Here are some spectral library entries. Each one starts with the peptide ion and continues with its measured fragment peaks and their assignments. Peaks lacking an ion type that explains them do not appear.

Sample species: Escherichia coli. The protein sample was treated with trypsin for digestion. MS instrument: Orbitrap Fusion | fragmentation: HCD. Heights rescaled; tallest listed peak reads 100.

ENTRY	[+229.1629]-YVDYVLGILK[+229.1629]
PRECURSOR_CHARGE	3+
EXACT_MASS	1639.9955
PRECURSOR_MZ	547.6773
m/z  intensity  label
136.075  9  imm(Y)
376.281  100  y1
489.365  68  y2
602.450  8  y3
607.334  33  b3
659.470  21  y4
742.403  6  a4
770.396  41  b4
772.555  7  y5
841.469  6  a5
869.465  28  b5
1039.568  11  b7
Est. probability: 99%